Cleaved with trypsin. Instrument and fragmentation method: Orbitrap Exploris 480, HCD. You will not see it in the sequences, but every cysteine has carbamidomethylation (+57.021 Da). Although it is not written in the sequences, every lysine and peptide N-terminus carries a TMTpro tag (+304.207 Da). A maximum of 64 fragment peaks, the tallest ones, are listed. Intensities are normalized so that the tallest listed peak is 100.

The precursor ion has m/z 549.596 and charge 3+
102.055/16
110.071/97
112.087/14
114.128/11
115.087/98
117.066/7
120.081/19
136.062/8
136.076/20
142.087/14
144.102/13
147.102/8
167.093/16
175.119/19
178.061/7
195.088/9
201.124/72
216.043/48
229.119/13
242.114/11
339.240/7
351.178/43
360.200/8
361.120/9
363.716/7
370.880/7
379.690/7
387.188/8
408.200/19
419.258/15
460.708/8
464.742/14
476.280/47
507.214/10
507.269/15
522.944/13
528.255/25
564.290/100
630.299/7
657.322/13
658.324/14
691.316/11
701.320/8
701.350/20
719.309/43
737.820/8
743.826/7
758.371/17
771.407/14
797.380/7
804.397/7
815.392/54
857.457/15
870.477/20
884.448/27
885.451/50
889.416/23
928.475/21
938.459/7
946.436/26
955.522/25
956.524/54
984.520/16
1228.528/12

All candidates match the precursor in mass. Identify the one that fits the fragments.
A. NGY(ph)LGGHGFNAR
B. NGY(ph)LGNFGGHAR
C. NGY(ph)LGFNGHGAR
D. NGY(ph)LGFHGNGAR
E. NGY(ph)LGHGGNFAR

Answer: A (NGY(ph)LGGHGFNAR).

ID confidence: 0.99
Assignments:
m/z 110.071: imm. H
m/z 112.087: imm. R-NH3
m/z 120.081: imm. F
m/z 136.076: imm. Y
m/z 167.093: internal GH-CO
m/z 175.119: y1
m/z 195.088: internal GH
m/z 216.043: imm. Y(ph)
m/z 351.178: y6++
m/z 360.200: y3
m/z 379.690: y7++
m/z 408.200: y8++
m/z 419.258: b1
m/z 464.742: y9++
m/z 476.280: b2
m/z 507.269: y4
m/z 564.290: y5
m/z 691.316: a3
m/z 701.320: b10++
m/z 701.350: y6
m/z 719.309: b3
m/z 758.371: y7
m/z 815.392: y8
m/z 889.416: b5
m/z 928.475: y9
m/z 946.436: b6
m/z 1228.528: y11